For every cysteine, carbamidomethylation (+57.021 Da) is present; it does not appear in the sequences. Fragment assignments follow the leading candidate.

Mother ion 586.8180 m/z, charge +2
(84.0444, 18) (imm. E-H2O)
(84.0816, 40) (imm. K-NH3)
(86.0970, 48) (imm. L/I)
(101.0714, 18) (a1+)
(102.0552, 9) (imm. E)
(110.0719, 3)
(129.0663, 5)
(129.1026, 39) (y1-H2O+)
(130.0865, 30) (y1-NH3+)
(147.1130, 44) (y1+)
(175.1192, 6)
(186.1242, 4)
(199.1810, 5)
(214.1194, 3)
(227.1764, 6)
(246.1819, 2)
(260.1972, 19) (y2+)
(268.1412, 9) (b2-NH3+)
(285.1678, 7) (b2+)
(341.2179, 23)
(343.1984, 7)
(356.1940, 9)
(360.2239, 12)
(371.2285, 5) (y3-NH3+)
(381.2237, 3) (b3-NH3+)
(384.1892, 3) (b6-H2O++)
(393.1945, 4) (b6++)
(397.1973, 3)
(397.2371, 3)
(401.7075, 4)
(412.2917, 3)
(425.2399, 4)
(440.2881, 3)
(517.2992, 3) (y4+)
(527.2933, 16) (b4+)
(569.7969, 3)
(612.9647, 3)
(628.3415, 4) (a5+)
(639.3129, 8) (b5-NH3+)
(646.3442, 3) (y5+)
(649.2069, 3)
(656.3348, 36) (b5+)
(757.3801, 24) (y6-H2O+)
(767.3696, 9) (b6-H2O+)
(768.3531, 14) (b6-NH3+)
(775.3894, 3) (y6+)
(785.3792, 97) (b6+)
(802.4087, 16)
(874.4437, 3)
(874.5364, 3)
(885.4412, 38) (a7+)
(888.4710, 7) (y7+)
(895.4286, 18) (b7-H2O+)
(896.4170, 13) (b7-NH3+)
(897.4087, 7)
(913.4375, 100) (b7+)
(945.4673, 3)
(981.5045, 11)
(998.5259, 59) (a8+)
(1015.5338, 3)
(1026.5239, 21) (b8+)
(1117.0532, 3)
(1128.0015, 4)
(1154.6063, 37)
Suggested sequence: QRIEEEQLK (high, 99%)
PTMs: none
Bonds covered: 7 of 8
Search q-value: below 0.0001
Residues the ladder does not order: Q1-R2

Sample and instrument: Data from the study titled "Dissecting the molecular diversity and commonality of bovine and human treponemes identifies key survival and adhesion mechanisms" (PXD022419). Sample details: organism: Treponema phagedenis; material: cell pellet. The sample was digested using trypsin. Which instrument? Q Exactive.